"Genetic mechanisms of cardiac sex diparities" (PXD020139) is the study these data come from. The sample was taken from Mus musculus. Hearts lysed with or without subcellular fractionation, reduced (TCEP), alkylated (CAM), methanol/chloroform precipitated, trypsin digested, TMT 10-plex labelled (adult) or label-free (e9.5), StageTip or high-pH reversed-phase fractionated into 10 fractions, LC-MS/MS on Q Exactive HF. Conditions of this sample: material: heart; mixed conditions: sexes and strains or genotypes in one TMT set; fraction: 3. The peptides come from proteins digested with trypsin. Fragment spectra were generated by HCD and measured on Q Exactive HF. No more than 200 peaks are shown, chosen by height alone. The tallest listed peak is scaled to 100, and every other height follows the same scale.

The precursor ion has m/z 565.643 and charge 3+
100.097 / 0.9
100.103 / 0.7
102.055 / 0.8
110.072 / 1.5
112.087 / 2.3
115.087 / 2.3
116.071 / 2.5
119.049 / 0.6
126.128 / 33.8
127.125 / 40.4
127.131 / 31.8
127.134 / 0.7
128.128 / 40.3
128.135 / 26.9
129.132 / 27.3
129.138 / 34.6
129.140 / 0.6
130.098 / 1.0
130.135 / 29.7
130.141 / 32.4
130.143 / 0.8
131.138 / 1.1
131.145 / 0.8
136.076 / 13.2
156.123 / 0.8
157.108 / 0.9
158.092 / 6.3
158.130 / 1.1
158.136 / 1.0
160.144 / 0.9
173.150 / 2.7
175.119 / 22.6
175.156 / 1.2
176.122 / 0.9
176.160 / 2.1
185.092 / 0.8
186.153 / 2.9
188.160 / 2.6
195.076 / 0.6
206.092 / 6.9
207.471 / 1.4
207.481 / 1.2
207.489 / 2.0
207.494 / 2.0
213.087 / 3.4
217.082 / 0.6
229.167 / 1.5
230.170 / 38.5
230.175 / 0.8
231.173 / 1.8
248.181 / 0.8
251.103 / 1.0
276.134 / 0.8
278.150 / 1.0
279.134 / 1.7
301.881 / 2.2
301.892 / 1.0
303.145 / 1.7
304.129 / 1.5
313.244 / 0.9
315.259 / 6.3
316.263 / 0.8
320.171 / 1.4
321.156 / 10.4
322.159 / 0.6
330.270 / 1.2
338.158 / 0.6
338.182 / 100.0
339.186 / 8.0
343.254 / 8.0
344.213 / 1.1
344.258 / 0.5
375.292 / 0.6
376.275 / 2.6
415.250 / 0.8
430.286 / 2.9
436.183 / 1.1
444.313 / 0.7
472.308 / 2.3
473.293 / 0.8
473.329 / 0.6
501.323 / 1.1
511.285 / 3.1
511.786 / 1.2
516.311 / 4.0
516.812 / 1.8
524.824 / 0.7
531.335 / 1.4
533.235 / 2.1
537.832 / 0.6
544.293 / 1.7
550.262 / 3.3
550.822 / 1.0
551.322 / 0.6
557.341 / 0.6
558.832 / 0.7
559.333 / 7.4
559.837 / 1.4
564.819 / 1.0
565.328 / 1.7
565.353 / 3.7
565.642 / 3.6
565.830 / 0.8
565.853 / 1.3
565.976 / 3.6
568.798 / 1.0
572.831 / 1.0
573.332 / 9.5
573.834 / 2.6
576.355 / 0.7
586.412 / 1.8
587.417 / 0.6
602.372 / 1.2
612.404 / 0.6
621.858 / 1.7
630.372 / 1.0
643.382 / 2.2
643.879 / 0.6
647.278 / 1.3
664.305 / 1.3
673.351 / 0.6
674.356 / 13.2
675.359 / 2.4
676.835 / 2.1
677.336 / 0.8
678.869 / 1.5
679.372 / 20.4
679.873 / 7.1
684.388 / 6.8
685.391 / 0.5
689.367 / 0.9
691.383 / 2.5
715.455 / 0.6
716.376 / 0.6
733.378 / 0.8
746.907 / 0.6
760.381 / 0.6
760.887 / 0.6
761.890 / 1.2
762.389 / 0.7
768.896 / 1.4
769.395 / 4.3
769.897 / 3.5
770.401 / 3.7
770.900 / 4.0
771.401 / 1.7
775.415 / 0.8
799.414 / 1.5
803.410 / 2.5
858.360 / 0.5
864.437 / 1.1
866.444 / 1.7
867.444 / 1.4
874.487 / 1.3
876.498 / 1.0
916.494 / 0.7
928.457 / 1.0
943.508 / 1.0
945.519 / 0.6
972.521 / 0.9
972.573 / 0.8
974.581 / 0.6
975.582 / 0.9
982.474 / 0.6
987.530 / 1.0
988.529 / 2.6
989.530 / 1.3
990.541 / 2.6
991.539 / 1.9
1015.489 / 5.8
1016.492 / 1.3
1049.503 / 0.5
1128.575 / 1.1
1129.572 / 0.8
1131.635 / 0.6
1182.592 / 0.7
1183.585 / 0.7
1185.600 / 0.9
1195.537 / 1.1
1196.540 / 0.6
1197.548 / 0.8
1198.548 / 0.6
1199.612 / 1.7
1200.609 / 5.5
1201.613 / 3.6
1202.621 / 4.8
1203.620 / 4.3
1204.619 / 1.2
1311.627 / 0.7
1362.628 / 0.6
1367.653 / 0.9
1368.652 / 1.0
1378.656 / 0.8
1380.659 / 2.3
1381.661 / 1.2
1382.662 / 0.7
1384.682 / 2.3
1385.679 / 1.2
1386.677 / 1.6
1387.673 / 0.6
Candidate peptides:
1. [TMT6plex]-ISEDK[TMT6plex]NPDYR | 0.99
Formula: C68[13C]8H121N17[15N]2O24; Matched intensity: 77%; Backbone bonds with an ion: 9 of 9; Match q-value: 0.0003; From protein: Junction plakoglobin (Jup, Q02257); Location: 652-661; Species: Mus musculus; Residues the ladder does not order: none
Fragment matches:
- y1, 175.119
- y2, 338.182
- y4, 550.262
- y5, 664.305
- y6^2, 511.285
- y7^2, 568.798
- y9^2, 676.835
- b1, 343.254
- b2, 430.286
- b3, 559.333
- b4, 674.356
- b5^2, 516.311
- b6^2, 573.332
- b7^2, 621.858
- b8^2, 679.372
- y1-H2O, 157.108
- y1-NH3, 158.092
- y2-H2O, 320.171
- y2-NH3, 321.156
- y3-NH3, 436.183
- y4-NH3, 533.235
- y5-NH3, 647.278
- a1, 315.259
- a3, 531.335
- prec^3, 565.642
- internal PD-CO, 185.092
- internal PD, 213.087
- internal SE, 217.082
- internal K[TMT6plex]N-CO, 444.313
- internal K[TMT6plex]N, 472.308
- internal DK[TMT6plex], 473.293
- internal DK[TMT6plex]NP, 684.388
- internal SEDK[TMT6plex], 689.367
- internal EDK[TMT6plex]N, 716.376
- Imm-E, 102.055
- Imm-R-NH3, 112.087
- Imm-Y, 136.076
- cleaved tag, 230.170
- reporter ion, 126.128
- reporter ion, 127.125
- reporter ion, 127.131
- reporter ion, 127.134
- reporter ion, 128.128
- reporter ion, 128.135
- reporter ion, 129.132
- reporter ion, 129.138
- reporter ion, 129.140
- reporter ion, 130.135
- reporter ion, 130.141
- reporter ion, 130.143
- reporter ion, 131.138
- reporter ion, 131.145
- y1+i, 176.122
- cleaved tag+i, 231.173
- a1+i, 316.263
- y2-NH3+i, 322.159
- y2+i, 339.186
- b1+i, 344.258
- y6^2+i, 511.786
- b5^2+i, 516.812
- prec^3+i, 565.976
- b6^2+i, 573.834
- b4+i, 675.359
- y9^2+i, 677.336
- b8^2+i, 679.873
- internal DK[TMT6plex]NP+i, 685.391